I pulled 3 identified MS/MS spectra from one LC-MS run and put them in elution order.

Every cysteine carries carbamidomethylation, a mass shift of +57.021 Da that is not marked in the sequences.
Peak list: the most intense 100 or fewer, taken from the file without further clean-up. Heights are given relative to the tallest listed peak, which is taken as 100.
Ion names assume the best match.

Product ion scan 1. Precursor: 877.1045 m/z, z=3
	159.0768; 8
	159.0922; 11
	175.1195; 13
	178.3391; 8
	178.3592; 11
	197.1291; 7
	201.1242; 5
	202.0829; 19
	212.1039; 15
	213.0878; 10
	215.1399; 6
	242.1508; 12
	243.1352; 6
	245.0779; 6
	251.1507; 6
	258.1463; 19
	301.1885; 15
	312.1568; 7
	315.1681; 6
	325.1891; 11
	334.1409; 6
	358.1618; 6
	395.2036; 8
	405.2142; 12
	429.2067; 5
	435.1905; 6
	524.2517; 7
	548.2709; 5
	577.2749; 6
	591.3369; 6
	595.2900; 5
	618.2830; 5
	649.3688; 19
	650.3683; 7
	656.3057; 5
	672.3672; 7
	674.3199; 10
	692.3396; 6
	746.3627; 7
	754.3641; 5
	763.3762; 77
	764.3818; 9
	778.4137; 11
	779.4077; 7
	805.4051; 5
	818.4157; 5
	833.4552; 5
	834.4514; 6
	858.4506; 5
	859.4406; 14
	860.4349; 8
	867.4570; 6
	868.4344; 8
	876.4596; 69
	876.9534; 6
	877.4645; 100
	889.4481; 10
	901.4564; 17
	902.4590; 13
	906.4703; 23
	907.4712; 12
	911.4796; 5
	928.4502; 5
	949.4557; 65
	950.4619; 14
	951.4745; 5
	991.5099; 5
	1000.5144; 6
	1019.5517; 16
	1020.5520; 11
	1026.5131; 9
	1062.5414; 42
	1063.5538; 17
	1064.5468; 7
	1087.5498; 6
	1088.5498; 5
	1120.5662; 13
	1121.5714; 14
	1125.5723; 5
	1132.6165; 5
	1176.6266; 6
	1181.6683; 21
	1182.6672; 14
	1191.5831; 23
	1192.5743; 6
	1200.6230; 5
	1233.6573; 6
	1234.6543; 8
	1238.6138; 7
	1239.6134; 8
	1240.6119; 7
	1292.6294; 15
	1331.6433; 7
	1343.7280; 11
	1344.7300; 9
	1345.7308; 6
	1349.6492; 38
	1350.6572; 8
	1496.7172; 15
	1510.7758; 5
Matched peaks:
901.4564,y8
1000.5144,y9
1087.5498,y10
1200.6230,y11
202.0829,b2
315.1681,b3
429.2067,b4
1191.5831,b21^2
778.4137,y14-H2O^2
159.0922,W immonium
902.4590,y8 13C
1088.5498,y10 13C
Candidate: SNLNPVWNEELMLSVPHNYGSVK with an M+2 precursor 90%

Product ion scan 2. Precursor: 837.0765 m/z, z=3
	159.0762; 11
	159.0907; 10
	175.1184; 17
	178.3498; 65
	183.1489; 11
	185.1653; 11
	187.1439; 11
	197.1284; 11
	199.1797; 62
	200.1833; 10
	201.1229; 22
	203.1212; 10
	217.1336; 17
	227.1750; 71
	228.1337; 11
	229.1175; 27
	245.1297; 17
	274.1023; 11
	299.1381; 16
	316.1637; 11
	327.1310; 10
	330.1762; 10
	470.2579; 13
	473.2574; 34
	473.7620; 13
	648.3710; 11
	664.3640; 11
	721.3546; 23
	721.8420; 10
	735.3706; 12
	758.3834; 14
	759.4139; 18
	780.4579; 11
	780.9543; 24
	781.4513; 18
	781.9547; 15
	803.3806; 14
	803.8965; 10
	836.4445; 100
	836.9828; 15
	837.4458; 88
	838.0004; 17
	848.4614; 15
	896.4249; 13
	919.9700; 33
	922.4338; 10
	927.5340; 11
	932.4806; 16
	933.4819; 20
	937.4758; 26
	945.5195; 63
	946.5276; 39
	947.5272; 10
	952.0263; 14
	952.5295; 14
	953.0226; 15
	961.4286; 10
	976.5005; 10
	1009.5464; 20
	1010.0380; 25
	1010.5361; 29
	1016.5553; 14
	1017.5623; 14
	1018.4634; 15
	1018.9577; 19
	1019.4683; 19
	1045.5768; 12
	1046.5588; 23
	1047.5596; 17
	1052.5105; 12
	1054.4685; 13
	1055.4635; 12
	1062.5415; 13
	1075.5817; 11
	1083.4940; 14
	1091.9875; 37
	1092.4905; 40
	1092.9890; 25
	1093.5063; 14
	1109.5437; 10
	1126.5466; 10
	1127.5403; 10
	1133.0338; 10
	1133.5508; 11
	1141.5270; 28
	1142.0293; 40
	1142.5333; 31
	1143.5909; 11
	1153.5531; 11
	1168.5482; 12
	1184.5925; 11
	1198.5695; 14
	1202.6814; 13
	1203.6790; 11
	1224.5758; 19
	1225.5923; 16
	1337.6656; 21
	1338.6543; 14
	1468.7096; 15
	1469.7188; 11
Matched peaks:
937.4758,y8
1052.5105,y9
1153.5531,y10
1224.5758,y11
1337.6656,y12
1468.7096,y13
803.3806,y14^2
896.4249,y16^2
1018.4634,y18^2
1091.9875,y19^2
1141.5270,y20^2
227.1750,b2
1083.4940,y19-NH3^2
199.1797,a2
274.1023,int(TDG)
200.1833,a2 13C
1018.9577,y18^2 13C
1019.4683,y18^2 13C2
1092.4905,y19^2 13C
1092.9890,y19^2 13C2
1142.0293,y20^2 13C
1142.5333,y20^2 13C2
1469.7188,y13 13C
Candidate: ILVFDEADHMLATDGFRDDSLK with an M+1 precursor 99%

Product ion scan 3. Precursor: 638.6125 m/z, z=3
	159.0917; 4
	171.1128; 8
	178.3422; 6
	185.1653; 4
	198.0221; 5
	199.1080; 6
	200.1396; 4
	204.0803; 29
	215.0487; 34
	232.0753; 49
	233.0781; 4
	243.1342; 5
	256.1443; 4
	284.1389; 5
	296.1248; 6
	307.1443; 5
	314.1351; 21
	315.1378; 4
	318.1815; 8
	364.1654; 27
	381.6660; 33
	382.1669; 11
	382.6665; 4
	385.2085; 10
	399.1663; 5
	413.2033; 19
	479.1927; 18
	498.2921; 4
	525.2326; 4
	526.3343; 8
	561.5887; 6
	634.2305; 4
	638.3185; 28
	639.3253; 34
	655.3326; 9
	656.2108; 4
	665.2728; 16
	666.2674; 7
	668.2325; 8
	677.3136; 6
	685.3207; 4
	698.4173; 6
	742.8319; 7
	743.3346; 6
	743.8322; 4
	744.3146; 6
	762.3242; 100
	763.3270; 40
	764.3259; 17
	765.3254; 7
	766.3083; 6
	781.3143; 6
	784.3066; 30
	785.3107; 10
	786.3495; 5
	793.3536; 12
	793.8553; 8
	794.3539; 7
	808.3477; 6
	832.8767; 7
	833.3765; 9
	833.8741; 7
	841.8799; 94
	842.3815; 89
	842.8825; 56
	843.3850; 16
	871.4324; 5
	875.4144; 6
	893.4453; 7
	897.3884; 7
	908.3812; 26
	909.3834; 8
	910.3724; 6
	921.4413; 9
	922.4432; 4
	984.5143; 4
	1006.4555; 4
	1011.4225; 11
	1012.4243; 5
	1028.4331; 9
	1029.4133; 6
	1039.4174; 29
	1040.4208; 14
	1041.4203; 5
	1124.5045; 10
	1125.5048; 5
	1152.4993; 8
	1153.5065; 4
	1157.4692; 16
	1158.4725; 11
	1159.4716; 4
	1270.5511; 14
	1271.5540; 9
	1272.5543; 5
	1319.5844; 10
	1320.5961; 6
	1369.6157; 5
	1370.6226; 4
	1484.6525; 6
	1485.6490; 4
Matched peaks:
307.1443,y2
364.1654,y3
479.1927,y4
665.2728,y5
762.3242,y6
381.6660,y6^2
875.4144,y7
1006.4555,y8
1157.4692,y9
1270.5511,y10
1369.6157,y11
685.3207,y11^2
1484.6525,y12
742.8319,y12^2
793.3536,y13^2
841.8799,y14^2
561.5887,y14^3
232.0753,b2
908.3812,b8
1039.4174,b9
1152.4993,b10
744.3146,y6-H2O
832.8767,y14-H2O^2
833.3765,y14-NH3^2
204.0803,a2
1011.4225,a9
1124.5045,a10
171.1128,int(PT-CO)
199.1080,int(PT)
256.1443,int(PW-CO)
284.1389,int(PW)
296.1248,int(PTD-H2O)
314.1351,int(PTD)
399.1663,int(PWD)
413.2033,int(PTDV)
677.3136,int(PTDVLE(na))
159.0917,W immonium
233.0781,b2 13C
315.1378,int(PTD) 13C
382.1669,y6^2 13C
382.6665,y6^2 13C2
743.3346,y12^2 13C
743.8322,y12^2 13C2
763.3270,y6 13C
764.3259,y6 13C2
765.3254,y6 13C3
793.8553,y13^2 13C
794.3539,y13^2 13C2
833.8741,y14-NH3^2 13C
842.3815,y14^2 13C
842.8825,y14^2 13C2
843.3850,y14^2 13C3
909.3834,b8 13C
1012.4243,a9 13C
1040.4208,b9 13C
1041.4203,b9 13C2
1125.5048,a10 13C
1153.5065,b10 13C
1158.4725,y9 13C
1159.4716,y9 13C2
1271.5540,y10 13C
1272.5543,y10 13C2
1370.6226,y11 13C
1485.6490,y12 13C
Candidate: ACPTDVLEMIPWDGCK with a sodium ion in place of a proton (+21.982 Da); the site is not settled 90%

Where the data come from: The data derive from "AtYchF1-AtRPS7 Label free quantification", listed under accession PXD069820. This sample is of Arabidopsis thaliana origin. Label-free proteomics of Arabidopsis seedlings overexpressing AtYchF1 or AtRPS7 in their respective knockdown mutant backgrounds. Lines expressing interaction-deficient mutant forms are included to assess the functional significance of the YchF1–RPS7 interaction, with Columbia wild type as a control. Recorded for this sample: material: whole seedlings; time: 11 days old. The sample was digested using trypsin. Fragmentation was carried out by HCD, with Orbitrap Fusion Lumos as the instrument.